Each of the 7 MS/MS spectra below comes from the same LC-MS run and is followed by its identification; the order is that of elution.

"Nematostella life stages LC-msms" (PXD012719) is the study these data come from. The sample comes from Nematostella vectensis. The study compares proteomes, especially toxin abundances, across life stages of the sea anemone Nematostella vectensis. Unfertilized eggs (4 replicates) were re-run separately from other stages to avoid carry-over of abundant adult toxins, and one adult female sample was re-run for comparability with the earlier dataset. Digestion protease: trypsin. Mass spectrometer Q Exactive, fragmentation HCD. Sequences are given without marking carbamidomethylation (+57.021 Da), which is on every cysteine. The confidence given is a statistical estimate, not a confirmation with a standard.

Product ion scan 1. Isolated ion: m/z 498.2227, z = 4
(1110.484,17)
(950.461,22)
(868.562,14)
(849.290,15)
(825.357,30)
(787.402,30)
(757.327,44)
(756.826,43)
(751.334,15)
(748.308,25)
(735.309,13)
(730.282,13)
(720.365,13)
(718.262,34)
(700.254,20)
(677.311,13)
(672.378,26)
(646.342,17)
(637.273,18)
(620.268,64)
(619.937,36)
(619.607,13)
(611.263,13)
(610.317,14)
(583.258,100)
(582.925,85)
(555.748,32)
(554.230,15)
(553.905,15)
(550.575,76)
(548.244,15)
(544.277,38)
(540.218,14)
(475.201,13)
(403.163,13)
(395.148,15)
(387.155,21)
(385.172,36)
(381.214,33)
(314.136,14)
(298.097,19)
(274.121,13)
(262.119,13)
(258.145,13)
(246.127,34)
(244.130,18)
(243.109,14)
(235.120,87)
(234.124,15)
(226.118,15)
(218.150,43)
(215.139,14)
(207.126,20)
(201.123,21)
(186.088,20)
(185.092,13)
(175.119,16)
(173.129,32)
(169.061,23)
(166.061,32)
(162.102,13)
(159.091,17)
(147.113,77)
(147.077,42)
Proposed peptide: GGQPHCLECYDKYYAK picked at isotope +1
Match confidence: firm
Modifications: only the fixed ones
Precursor neutral mass: 1988.862 Da (M+1 peak)
Marked peaks:
147.113 → y1
218.150 → y2
381.214 → y3
544.277 → y4
672.378 → y5
787.402 → y6
950.461 → y7
1110.484 → y8
555.748 → y8++
620.268 → y9++
756.826 → y11++
825.357 → y12++
550.575 → y12+++
582.925 → y13+++
243.109 → b3
201.123 → y2-NH3
611.263 → y9-H2O++
748.308 → y11-NH3++
186.088 → internal GQ
207.126 → internal PH-CO
226.118 → internal QP
235.120 → internal PH
244.130 → internal DK
246.127 → internal CL-CO
274.121 → internal CL
298.097 → internal HC
395.148 → internal PHC
403.163 → internal CLE
637.273 → internal PHCLE
583.258 → y13+++ 13C
757.327 → y11++ 13C

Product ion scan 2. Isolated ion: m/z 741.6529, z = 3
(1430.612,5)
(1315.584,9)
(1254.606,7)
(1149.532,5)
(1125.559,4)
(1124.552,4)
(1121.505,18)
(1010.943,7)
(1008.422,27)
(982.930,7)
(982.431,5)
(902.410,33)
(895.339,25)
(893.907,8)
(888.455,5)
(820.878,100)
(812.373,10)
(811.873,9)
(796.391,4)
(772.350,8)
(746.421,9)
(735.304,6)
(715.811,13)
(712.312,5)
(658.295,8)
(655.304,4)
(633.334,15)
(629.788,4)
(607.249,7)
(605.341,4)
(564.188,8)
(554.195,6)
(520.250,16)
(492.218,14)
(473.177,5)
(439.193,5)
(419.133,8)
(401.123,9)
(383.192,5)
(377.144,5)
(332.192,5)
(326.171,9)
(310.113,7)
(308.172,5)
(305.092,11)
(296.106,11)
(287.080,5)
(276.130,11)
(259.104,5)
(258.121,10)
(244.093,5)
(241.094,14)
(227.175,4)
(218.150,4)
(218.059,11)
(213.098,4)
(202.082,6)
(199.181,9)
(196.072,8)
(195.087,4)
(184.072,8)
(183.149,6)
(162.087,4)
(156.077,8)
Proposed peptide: GGSGCYPLDGHLLCQDCNAK picked at isotope +1
Match confidence: firm
Modifications: only the fixed ones
Protein's organism: Nematostella vectensis
Precursor neutral mass: 2221.937 Da (M+1 peak)
Marked peaks:
218.150 → y2
332.192 → y3
492.218 → y4
607.249 → y5
735.304 → y6
895.339 → y7
1008.422 → y8
1121.505 → y9
629.788 → y10++
1315.584 → y11
658.295 → y11++
1430.612 → y12
715.811 → y12++
772.350 → y13++
820.878 → y14++
902.410 → y15++
982.431 → y16++
1010.943 → y17++
202.082 → b3
259.104 → b4
419.133 → b5
811.873 → y14-H2O++
812.373 → y14-NH3++
184.072 → b3-H2O
241.094 → b4-H2O
401.123 → b5-H2O
564.188 → b6-H2O
655.304 → b13-H2O++
195.087 → internal GH
199.181 → internal LL-CO
218.059 → internal GC
227.175 → internal LL
244.093 → internal QD
287.080 → internal SGC-H2O
305.092 → internal SGC
308.172 → internal GHL
310.113 → internal DGH
326.171 → internal PLD
383.192 → internal PLDG
520.250 → internal PLDGH
633.334 → internal PLDGHL
982.930 → y16++ 13C

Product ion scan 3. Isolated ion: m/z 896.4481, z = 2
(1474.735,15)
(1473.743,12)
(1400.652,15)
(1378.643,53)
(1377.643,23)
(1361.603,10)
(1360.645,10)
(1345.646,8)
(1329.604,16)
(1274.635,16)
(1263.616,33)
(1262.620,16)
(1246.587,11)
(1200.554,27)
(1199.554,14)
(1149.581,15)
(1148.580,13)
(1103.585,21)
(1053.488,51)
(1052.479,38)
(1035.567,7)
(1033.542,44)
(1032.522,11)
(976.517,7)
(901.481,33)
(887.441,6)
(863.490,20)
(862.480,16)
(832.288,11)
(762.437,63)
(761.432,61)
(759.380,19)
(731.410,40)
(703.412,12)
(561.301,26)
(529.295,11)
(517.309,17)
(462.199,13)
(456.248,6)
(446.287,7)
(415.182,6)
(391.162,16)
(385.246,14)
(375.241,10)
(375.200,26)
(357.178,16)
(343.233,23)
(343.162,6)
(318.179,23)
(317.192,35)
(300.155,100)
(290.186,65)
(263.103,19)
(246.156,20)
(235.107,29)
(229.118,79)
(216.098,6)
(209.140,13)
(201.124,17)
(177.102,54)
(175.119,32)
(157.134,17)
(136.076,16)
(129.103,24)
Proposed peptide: IDAIDNDGNTPFSLAAR picked at isotope +2
Match confidence: firm
Modifications: none
Protein's organism: Nematostella vectensis
Precursor neutral mass: 1790.882 Da (M+2 peak)
Marked peaks:
175.119 → y1
246.156 → y2
317.192 → y3
517.309 → y5
761.432 → y7
862.480 → y8
976.517 → y9
1033.542 → y10
1148.580 → y11
1262.620 → y12
1377.643 → y13
229.118 → b2
300.155 → b3
201.124 → a2
343.162 → internal IDN
415.182 → internal DAID
762.437 → y7 13C
863.490 → y8 13C
1149.581 → y11 13C
1263.616 → y12 13C
1378.643 → y13 13C

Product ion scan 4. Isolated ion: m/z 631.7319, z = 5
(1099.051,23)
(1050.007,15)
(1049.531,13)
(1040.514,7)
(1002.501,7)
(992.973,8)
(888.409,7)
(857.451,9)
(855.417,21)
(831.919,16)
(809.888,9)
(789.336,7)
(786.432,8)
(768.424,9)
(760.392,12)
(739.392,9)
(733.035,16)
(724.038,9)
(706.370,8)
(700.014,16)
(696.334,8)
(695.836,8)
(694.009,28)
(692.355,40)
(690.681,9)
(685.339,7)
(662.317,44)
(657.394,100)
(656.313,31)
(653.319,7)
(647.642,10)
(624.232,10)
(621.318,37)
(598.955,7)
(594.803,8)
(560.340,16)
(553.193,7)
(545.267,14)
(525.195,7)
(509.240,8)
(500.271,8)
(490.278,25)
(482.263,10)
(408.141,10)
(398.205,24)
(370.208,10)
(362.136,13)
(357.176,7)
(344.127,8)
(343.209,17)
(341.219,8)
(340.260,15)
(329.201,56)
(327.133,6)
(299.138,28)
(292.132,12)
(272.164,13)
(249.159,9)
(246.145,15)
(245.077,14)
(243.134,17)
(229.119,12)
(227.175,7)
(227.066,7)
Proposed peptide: TAVIDHISHDVSDLDQHTLVVAEPSNVIK picked at isotope +2
Match confidence: good
Modifications: none
Protein's organism: Nematostella vectensis
Precursor neutral mass: 3153.623 Da (M+2 peak)
Marked peaks:
560.340 → y5
657.394 → y6
329.201 → y6++
786.432 → y7
272.164 → b3
500.271 → b5
545.267 → b10++
594.803 → b11++
695.836 → b13++
809.888 → b15++
992.973 → b18++
662.317 → b18+++
700.014 → b19+++
1099.051 → b20++
733.035 → b20+++
768.424 → y7-H2O
482.263 → b5-H2O
1040.514 → b19-H2O++
299.138 → internal PSN
357.176 → internal LDQ
398.205 → internal PSNV
696.334 → b13++ 13C

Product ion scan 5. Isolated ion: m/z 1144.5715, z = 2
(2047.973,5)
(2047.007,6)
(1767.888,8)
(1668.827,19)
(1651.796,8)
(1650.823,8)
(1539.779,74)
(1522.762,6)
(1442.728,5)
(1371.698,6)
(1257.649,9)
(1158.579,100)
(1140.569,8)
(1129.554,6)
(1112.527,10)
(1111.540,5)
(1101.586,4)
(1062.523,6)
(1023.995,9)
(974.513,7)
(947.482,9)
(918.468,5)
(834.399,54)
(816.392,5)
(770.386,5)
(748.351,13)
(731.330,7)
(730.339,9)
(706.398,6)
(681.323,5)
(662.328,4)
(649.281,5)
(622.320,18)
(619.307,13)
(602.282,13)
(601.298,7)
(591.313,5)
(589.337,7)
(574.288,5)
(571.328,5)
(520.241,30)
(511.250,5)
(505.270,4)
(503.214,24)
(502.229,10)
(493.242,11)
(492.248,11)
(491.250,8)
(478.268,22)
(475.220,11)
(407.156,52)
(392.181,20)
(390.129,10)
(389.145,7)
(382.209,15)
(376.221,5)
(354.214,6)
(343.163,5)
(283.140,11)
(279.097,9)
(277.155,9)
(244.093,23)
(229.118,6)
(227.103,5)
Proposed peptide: QDYLVEPANVPNLPDGSPSFK picked at isotope +1
Match confidence: firm
Modifications: none
Protein's organism: Nematostella vectensis
Precursor neutral mass: 2287.128 Da (M+1 peak)
Marked peaks:
478.268 → y4
622.320 → y6
834.399 → y8
947.482 → y9
1158.579 → y11
1257.649 → y12
1371.698 → y13
1442.728 → y14
1539.779 → y15
770.386 → y15++
1668.827 → y16
1767.888 → y17
244.093 → b2
407.156 → b3
520.241 → b4
619.307 → b5
748.351 → b6
1129.554 → b10
277.155 → y2-NH3
816.392 → y8-H2O
1140.569 → y11-H2O
1522.762 → y15-NH3
1650.823 → y16-H2O
1651.796 → y16-NH3
389.145 → b3-H2O
390.129 → b3-NH3
502.229 → b4-H2O
503.214 → b4-NH3
601.298 → b5-H2O
602.282 → b5-NH3
730.339 → b6-H2O
731.330 → b6-NH3
1111.540 → b10-H2O
1112.527 → b10-NH3
492.248 → a4
591.313 → a5
227.103 → internal EP
229.118 → internal VE
279.097 → internal DY
283.140 → internal PAN
376.221 → internal YLV
382.209 → internal PANV
392.181 → internal DYL
491.250 → internal DYLV

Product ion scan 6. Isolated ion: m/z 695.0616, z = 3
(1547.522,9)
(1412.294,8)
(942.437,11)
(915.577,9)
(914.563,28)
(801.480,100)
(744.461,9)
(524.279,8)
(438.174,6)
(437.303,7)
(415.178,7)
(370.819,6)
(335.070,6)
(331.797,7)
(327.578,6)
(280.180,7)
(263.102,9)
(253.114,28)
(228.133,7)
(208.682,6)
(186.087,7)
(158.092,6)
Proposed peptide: NAQMAESPLLLIGGAAATLLK picked at isotope +1
Match confidence: good
Modifications: none
Protein's organism: Nematostella vectensis
Precursor neutral mass: 2082.163 Da (M+1 peak)
Marked peaks:
744.461 → y8
801.480 → y9
914.563 → y10
186.087 → b2
942.437 → b9
158.092 → a2
228.133 → internal IGG

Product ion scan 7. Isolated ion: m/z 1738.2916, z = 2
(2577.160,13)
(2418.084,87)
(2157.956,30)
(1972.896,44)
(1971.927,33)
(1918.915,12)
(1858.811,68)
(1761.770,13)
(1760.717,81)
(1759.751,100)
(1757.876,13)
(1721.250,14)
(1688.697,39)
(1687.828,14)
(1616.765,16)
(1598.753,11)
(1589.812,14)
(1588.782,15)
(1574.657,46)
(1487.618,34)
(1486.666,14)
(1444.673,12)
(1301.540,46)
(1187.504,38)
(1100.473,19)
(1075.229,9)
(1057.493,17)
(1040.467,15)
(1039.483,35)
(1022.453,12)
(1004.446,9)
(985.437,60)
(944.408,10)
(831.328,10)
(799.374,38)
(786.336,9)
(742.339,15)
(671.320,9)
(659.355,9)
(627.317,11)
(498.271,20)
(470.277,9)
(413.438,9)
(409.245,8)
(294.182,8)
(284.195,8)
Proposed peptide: ILGWGEENGTPYWLVANSWNSDWGDEGFFK picked at isotope +1
Match confidence: firm
Modifications: none
Protein's organism: Nematostella vectensis
Precursor neutral mass: 3474.569 Da (M+1 peak)
Marked peaks:
294.182 → y2
498.271 → y4
627.317 → y5
742.339 → y6
799.374 → y7
985.437 → y8
1100.473 → y9
1187.504 → y10
1301.540 → y11
1487.618 → y12
1574.657 → y13
1688.697 → y14
1759.751 → y15
1858.811 → y16
2157.956 → y18
2418.084 → y20
284.195 → b3
470.277 → b4
1057.493 → b10
1616.765 → b14
1039.483 → b10-H2O
1040.467 → b10-NH3
1486.666 → b13-NH3
1598.753 → b14-H2O
1588.782 → a14
659.355 → internal PYWLV